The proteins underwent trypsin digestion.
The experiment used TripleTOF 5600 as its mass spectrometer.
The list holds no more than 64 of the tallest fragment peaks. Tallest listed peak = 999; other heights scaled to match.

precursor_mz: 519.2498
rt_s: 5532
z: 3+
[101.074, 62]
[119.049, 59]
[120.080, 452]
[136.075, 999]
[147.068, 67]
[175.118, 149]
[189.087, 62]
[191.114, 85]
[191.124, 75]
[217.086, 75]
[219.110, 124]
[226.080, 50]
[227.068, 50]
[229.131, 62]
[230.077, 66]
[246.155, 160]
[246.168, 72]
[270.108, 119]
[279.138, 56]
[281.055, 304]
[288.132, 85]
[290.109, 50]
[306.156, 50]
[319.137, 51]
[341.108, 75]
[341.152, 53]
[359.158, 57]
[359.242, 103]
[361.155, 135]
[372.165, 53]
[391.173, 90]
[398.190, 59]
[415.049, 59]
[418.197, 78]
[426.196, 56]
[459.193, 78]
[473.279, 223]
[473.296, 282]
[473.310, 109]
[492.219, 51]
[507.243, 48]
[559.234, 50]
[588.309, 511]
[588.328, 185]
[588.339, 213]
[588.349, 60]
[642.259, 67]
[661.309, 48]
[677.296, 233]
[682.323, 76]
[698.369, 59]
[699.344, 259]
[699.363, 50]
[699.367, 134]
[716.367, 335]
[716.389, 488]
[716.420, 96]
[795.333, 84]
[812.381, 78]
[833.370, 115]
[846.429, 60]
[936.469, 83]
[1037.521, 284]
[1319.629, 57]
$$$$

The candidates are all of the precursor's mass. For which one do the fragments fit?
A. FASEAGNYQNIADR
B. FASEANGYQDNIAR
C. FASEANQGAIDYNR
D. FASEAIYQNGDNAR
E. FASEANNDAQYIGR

B, peptide FASEANGYQDNIAR. Matched fragment ions of the b and y series: 6 for A, 10 for B, 4 for C, 4 for D and 4 for E.

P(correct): 99%
Peak assignments: {"y1": 175.118, "y2": 246.155, "y3": 359.242, "y4": 473.279, "y5": 588.309, "y6": 716.367, "y8": 936.469, "b2": 219.110, "b3": 306.156, "b7": 677.296, "y2-NH3": 229.131, "y6-H2O": 698.369, "y6-NH3": 699.344, "y12-H2O": 1319.629, "b3-H2O": 288.132, "a2": 191.114, "internal SE-CO": 189.087, "internal SE": 217.086, "internal DN": 230.077, "internal ASEA": 359.158, "imm Q": 101.074, "imm F": 120.080, "imm Y": 136.075, "y6-H2O 13C": 699.363}